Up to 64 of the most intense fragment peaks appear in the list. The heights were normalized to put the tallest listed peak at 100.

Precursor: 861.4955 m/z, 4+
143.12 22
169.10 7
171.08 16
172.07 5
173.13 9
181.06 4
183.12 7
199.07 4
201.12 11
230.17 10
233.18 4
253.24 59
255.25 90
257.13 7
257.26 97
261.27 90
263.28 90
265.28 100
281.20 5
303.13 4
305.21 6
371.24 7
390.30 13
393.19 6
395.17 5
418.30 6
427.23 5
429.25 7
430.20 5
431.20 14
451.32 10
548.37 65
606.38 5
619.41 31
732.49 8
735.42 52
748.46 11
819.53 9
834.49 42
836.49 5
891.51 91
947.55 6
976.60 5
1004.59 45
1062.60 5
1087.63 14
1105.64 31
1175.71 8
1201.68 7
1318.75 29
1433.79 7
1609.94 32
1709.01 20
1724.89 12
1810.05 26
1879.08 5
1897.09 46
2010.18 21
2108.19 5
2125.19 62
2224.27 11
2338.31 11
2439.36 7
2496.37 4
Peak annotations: int AP at 169.10; int LS at 201.12; intact tag at 305.21; a1 at 390.30; b1 at 418.30; int TNVD at 430.20; y1 at 451.32; y2 at 548.37; b3 at 606.38; y3 at 619.41; y4 at 732.49; b4 at 735.42; y5 at 819.53; b5 at 834.49; b6 at 891.51; a7 at 976.60; b7 at 1004.59; b8-18 at 1087.63; b8 at 1105.64; b9-18 at 1201.68; b10 at 1318.75; b11 at 1433.79; y9 at 1609.94; y10 at 1709.01; y11 at 1810.05; y12-18 at 1879.08; y12 at 1897.09; y13 at 2010.18; y14-17 at 2108.19; y14 at 2125.19; y15 at 2224.27; y16 at 2338.31; y17 at 2439.36; b18 at 2496.37
Peptide: [+304.2071]-ISTEVGITNVDLSTVDK[+304.2071]DQSIAPK[+304.2071] 99%
PTMs: a TMTpro tag on the N-terminus, a TMTpro tag on K17 and a TMTpro tag on K24
Chemical formula: C132[13C]21H259N31[15N]6O50
Error: +4.1 ppm
Bond coverage: 20 of 23
Neutral mass: 3441.953 Da
Order not fixed by the main ion series: S2-T3, D16-D18

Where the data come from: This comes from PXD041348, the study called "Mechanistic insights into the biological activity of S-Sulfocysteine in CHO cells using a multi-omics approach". Organism(s): Cricetulus griseus. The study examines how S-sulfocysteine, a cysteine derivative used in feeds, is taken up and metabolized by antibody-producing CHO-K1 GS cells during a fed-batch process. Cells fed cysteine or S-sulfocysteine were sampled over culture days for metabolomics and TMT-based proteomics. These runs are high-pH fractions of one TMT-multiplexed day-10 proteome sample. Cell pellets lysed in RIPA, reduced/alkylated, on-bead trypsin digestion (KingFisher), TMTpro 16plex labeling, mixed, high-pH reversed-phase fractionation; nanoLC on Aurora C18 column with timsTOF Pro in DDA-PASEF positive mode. Experimental condition: run type: fraction series; strain: CHO-K1 GS; material: cells; extract: tryptic peptides, high pH reversed-phase fraction; fraction: fraction 3. Cleavage enzyme: trypsin. The mass spectrometer used for acquisition was timsTOF Pro.